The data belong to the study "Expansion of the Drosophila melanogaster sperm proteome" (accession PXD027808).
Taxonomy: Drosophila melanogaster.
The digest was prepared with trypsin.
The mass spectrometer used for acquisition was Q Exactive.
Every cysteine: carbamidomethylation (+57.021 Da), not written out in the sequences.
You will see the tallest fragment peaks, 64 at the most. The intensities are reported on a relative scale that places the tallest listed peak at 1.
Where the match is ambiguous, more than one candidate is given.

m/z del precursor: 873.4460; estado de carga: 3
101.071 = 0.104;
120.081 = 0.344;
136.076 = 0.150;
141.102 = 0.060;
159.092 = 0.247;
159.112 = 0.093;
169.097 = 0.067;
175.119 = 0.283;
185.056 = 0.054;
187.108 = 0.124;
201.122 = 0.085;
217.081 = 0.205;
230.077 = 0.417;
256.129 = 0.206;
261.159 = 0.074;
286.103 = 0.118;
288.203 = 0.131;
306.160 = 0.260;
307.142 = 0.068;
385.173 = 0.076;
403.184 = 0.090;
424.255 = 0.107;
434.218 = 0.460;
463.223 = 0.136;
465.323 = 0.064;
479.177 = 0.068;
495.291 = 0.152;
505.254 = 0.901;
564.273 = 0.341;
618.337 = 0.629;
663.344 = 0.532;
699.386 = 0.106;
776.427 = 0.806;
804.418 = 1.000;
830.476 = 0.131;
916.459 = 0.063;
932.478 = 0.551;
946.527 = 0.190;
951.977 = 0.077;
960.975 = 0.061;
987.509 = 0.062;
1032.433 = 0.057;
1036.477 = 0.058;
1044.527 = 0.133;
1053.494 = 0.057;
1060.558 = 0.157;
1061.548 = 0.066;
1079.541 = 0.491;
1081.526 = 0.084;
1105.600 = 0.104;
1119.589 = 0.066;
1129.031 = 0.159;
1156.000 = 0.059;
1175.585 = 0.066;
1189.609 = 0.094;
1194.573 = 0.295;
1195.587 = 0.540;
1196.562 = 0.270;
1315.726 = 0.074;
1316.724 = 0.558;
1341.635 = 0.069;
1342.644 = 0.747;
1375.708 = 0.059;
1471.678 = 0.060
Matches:
#1 AWSLAGLPADNFSVENGIIVTNSSR (prob. 90%)
Modified residues: none
Elemental formula: C115H180N32O38
Theoretical neutral mass: 2617.3136 Da
Matched intensity: 24%
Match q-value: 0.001
Organism: Drosophila melanogaster
Peak assignments: [(175.119, "y1 +R"), (463.223, "y4 +NSS"), (564.273, "y5 +T"), (663.344, "y6 +V"), (776.427, "y7 +I"), (946.527, "y9 +GI"), (1060.558, "y10 +N"), (1189.609, "y11 +E"), (1375.708, "y13 +SV"), (699.386, "b7"), (951.977, "y18-NH3^2"), (120.081, "imm(F)"), (159.092, "imm(W)")]
Looks chimeric with: VSSEFDFQWLAQMR/2 at m/z 872.41, with b2 187.108, y2 306.160, b4 403.184, y3 434.218, y4 505.254, y5 618.337, y6 804.418, y7 932.478, y8 1079.541, y9 1194.573, y10 1341.635